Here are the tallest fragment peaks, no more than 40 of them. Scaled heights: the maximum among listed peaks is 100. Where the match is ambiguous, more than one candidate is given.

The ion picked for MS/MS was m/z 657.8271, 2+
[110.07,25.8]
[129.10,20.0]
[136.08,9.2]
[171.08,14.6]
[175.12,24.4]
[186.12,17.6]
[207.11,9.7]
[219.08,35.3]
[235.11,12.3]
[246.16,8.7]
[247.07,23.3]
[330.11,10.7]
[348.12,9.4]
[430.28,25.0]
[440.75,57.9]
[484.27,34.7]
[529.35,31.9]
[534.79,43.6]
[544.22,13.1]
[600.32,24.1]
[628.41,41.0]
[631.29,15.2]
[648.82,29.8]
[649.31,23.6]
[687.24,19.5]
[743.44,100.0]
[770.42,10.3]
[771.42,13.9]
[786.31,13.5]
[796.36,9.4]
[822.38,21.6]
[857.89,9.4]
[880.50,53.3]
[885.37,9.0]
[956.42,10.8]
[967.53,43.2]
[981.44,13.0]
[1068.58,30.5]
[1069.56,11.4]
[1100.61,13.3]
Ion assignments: y1 +R (175.12), y2 +A (246.16), y4 +AI (430.28), y5 +V (529.35), y6 +V (628.41), y7 +D (743.44), y8 +H (880.50), y8^2+ (440.75), y9 +S (967.53), y9^2+ (484.27), y10 +T (1068.58), y10^2+ (534.79), y11^2+ +M (600.32), b2 +DM (247.07), b3 +T (348.12), b6 +SHD (687.24), b7 +V (786.31), b8 +V (885.37), b9 +A (956.42), b3-18 (330.11), a2 (219.08), precursor-18^2+ (648.82), precursor-17^2+ (649.31), immonium H (110.07)
Match: DMTSHDVVAIAR - 0.99
PTMs: none | Elemental formula: C54H91N17O19S | Monoisotopic mass: 1313.6398 Da | Precursor error: -0.1 ppm | Share of listed intensity explained: 77% | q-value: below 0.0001 | Organism: Akkermansia muciniphila | Observed mass: 1313.640 Da | Residues the ladder does not order: none

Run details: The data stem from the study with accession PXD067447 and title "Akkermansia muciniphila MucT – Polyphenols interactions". The biological material was derived from Akkermansia muciniphila ATCC BAA-835. The proteins underwent trypsin digestion. Spectra from Orbitrap Exploris 480, fragmentation method HCD.